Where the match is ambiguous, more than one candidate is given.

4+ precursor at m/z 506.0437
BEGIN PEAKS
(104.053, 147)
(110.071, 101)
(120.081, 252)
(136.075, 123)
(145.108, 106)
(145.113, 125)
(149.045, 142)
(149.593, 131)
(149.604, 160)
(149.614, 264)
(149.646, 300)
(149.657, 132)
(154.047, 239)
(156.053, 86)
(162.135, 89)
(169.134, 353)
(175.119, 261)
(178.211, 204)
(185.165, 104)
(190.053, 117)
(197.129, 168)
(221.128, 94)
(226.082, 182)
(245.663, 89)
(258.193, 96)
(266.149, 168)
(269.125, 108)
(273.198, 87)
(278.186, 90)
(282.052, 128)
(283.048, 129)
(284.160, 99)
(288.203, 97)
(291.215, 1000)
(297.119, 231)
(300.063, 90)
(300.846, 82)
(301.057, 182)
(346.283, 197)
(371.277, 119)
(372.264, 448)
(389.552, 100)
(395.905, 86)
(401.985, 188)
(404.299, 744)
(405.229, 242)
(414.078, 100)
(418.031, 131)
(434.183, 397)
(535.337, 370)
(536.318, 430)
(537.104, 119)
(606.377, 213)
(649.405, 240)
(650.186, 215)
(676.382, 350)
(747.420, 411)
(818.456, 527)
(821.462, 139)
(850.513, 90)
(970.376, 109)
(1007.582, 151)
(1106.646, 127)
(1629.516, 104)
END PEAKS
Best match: (+144.10)-LM(+15.99)ITGAAPVSATVLTFLR
Est. probability: 0.99
Other contenders: -
Modifications: an iTRAQ 4-plex tag on the N-terminus and oxidation on M2; Calculated mass: 2020.1513 Da; Error: -2.8 ppm; Bonds covered: 10 of 17; Protein: Long-chain-fatty-acid--CoA ligase 1 (Acsl1, P41216); Location: 431-448; Organism: Mus musculus; Precursor neutral mass: 2020.146 Da
Peak labels: 104.053 immonium M, 120.081 immonium F, 145.108 tag ion, 175.119 y1, 258.193 b1, 266.149 internal PVS-H2O, 284.160 internal PVS, 288.203 y2, 405.229 b2, 536.318 y4, 649.405 y5, 676.382 b5, 747.420 b6, 818.456 b7, 1007.582 y9

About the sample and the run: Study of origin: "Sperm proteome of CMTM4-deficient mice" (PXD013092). The sample material stems from Mus musculus. Sample details: material: sperm; itraq mix: Cmtm4 knockout and wild type. The digesting enzyme was trypsin. Acquired on Q Exactive.